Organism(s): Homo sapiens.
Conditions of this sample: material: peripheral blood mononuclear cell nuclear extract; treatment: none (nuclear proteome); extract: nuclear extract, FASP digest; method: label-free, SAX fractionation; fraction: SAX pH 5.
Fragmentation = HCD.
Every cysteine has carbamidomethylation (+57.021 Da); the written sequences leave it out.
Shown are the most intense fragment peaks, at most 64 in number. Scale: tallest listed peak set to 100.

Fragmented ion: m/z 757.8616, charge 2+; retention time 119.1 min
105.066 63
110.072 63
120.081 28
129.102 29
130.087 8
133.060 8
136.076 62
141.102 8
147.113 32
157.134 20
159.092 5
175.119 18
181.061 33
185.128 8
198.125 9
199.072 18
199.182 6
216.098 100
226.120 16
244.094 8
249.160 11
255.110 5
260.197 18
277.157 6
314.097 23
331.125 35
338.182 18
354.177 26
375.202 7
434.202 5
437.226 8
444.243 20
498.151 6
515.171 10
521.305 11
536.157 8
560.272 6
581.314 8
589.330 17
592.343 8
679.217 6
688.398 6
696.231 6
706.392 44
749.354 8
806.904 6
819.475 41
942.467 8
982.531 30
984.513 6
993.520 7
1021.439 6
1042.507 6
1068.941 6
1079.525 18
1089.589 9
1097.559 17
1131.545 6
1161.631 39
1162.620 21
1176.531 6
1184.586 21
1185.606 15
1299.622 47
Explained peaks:
120.081: imm(F)
129.102: y(1)-H2O
130.087: y(1)-NH3
136.076: imm(Y)
147.113: y(1)
199.072: b(2)-NH3
216.098: b(2)
244.094: internal-QD
249.160: internal-YI-CO
260.197: y(2)
277.157: internal-YI
314.097: b(3)-NH3
331.125: b(3)
375.202: internal-NFI
515.171: b(5)-H2O
521.305: y(4)
592.343: y(5)
679.217: b(6)-NH3
706.392: y(6)
749.354: parent-NH3++
819.475: y(7)
982.531: y(8)
1097.559: y(9)
1184.586: y(10)
1299.622: y(11)
Candidates:
* SQDSDYINANFIK - 99%
Chemical formula: C66H99N17O24; Error: +2.5 ppm; Species: Homo sapiens; Neutral mass: 1513.709 Da